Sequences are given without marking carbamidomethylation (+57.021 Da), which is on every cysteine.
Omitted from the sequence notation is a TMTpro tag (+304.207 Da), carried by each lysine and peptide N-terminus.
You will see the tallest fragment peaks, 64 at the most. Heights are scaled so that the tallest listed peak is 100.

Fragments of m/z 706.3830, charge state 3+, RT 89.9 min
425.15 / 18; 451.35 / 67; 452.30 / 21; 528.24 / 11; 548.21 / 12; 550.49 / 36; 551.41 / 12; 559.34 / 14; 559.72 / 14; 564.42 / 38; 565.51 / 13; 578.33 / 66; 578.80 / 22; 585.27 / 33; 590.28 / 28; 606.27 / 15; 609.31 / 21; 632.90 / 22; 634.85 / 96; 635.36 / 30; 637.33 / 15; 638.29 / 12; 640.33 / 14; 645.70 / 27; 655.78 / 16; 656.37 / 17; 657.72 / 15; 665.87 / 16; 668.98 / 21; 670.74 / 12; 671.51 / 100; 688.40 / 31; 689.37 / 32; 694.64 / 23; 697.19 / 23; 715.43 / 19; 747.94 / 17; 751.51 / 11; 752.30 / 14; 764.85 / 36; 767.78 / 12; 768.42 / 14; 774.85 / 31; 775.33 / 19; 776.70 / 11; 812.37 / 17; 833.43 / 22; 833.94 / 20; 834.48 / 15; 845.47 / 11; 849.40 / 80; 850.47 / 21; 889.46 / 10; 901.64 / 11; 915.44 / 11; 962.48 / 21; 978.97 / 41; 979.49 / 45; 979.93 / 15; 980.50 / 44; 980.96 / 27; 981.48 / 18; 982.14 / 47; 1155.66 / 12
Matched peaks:
m/z 752.30: y6
m/z 849.40: y7
m/z 425.15: y7²⁺
m/z 962.48: y8
m/z 1155.66: b7
m/z 578.33: b7²⁺
m/z 634.85: b8²⁺
m/z 747.94: b10²⁺
m/z 812.37: b11²⁺
m/z 606.27: y5-NH3
m/z 590.28: b2-H2O
m/z 850.47: y7 13C
Peptide: RFLSFAELPEETAFR 90%
Modifications: only the fixed ones; Mass error: -0.3 ppm; Cleavages seen: 5 of 14; Order not shown by the fragments: R1-E7, T12-R15

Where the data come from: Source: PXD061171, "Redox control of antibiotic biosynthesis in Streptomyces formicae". Organism(s): Streptomyces formicae. Proteolysis was carried out with trypsin. Note that the data were acquired on Orbitrap Eclipse with CID fragmentation. Fragment masses are of low resolution, good to about 0.5 m/z.